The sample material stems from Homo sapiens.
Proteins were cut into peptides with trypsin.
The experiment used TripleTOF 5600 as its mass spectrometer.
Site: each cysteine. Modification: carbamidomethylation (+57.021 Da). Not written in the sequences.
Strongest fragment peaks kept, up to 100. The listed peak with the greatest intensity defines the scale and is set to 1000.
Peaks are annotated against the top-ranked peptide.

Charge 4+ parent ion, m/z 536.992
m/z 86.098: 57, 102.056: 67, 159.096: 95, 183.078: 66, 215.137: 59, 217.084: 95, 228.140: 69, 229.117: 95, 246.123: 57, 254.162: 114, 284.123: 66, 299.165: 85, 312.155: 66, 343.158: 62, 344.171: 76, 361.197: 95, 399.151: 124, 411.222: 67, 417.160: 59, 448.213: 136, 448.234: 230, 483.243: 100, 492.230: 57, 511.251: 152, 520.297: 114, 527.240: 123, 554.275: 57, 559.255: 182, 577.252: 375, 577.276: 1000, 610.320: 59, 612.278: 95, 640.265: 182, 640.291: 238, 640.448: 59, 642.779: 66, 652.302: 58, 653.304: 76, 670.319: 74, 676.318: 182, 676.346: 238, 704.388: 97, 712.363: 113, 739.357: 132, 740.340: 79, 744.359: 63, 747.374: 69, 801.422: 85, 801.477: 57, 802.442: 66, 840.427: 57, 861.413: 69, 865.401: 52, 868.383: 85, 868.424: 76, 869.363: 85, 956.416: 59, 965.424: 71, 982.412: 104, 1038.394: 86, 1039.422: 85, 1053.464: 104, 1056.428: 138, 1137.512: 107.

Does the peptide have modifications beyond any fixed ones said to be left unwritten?
No, none.

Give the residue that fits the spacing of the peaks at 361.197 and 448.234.
The spacing comes out at 87.037. That corresponds to serine (S), residue mass 87.032.

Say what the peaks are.
102.056 = a1, 183.078 = b2-H2O, 284.123 = b3-H2O, 343.158 = int(VEN), 344.171 = y2-NH3, 361.197 = y2, 399.151 = b4-H2O, 417.160 = b4, 448.234 = y3, 559.255 = y4-H2O, 577.276 = y4, 642.779 = b11++, 652.302 = b6-H2O, 670.319 = b6, 676.346 = y5, 739.357 = int(PRPCEV), 747.374 = y6, 861.413 = y7, 1039.422 = b9-NH3, 1056.428 = b9, 1137.512 = b10-H2O

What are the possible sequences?
EATDPRPCEVENAVESWR
Estimated probability: 0.99

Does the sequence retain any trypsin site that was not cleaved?
It has none.

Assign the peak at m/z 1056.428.
m/z 1056.428 is labelled b9, which refers to the first 9 residues (EATDPRPCE), charge 1+.